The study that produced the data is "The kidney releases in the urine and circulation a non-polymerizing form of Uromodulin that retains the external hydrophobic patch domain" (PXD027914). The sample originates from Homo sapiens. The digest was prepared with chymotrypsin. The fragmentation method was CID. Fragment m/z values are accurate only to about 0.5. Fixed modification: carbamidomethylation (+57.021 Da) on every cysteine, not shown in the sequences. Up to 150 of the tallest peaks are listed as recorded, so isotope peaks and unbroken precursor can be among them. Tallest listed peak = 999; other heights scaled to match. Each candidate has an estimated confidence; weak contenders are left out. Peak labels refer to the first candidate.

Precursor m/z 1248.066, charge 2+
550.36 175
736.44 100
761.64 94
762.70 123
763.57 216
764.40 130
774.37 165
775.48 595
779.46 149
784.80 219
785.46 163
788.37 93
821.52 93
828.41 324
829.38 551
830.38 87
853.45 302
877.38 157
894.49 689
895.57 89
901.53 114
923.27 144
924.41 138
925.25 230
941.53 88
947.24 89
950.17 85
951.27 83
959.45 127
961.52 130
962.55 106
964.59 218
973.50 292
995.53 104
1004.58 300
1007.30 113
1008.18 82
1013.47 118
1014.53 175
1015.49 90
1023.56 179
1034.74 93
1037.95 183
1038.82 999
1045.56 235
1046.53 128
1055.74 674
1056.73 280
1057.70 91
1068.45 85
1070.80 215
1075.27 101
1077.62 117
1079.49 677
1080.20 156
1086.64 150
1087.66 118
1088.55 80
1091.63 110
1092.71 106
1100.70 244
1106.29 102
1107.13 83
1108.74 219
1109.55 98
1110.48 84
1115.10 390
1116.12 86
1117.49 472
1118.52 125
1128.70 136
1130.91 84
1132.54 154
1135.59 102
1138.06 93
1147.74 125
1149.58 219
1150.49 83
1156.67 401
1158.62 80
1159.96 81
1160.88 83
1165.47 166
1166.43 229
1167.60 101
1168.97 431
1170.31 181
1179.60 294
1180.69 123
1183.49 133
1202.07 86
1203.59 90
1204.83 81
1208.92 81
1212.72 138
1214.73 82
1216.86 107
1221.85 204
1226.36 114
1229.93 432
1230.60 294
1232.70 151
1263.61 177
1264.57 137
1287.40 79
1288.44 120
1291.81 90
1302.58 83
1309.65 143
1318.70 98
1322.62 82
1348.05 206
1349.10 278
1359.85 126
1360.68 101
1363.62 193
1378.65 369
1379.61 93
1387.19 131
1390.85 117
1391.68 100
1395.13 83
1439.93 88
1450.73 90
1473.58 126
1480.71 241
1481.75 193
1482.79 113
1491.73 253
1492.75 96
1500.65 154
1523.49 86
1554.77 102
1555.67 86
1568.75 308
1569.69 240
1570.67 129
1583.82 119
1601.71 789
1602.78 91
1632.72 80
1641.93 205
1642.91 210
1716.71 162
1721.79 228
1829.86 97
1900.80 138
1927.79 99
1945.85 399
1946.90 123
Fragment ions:
550.36: y5
774.37: y7
1004.58: y9
1117.49: y10
1232.70: y11
1363.62: y12
1500.65: y13
1601.71: y14
1716.71: y15
1829.86: y16
1900.80: y17
1168.97: y21²⁺
1212.72: y22²⁺
779.46: b8
894.49: b9
995.53: b10
1132.54: b11
1263.61: b12
1378.65: b13
1491.73: b14
1721.79: b16
1945.85: b18
1079.49: b20²⁺
1115.10: b21²⁺
877.38: b9-NH3
895.57: b9 M+1
1118.52: y10 M+1
1264.57: b12 M+1
1379.61: b13 M+1
1492.75: b14 M+1
1602.78: y14 M+1
1946.90: b18 M+1
Possible sequences:
#1 ASHNGKALDTHMN(deam)ITESHPN(deam)ATF: firm, 99%
Modifications: deamidation on N13 and deamidation on N20
Elemental formula: C105H159N31O38S
Backbone bonds with an ion: 15 of 22
Order taken from the database: H3-K6, T15-E16, S17-H18, P19-N20, T22-F23